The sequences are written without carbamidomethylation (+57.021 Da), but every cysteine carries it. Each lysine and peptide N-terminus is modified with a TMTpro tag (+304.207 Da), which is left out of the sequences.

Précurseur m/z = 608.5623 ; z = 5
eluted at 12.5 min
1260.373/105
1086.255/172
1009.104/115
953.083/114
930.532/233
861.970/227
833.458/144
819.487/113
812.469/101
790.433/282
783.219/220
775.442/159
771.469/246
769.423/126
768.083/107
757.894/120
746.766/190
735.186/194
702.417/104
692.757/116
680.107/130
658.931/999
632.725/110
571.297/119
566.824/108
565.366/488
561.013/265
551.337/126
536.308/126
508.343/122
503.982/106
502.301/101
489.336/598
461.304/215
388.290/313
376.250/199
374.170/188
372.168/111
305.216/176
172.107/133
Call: ALPGQLKPFETLLSQNQGGK (confidence 0.90)
Mods: only the fixed ones
Share of listed intensity explained: 44%
Bonds covered: 6 of 19
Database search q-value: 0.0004
Species: Homo sapiens
Fragment annotation: 508.343 -> y2 +GK; 565.366 -> y3 +G; 861.970 -> y13²⁺; 376.250 -> b1 +A; 489.336 -> b2 +L; 771.469 -> b5 +PGQ; 658.931 -> b7²⁺ +LK; 790.433 -> y5-NH3; 374.170 -> int(PFE); 305.216 -> whole tag

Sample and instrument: Sample species: Homo sapiens. Recorded for this sample: run type: fraction series; material: spinal cord tissue; extract: high-pH reversed-phase peptide fraction; fraction: 54. The sample was digested using trypsin. Note that the data were acquired on Orbitrap Astral with HCD fragmentation.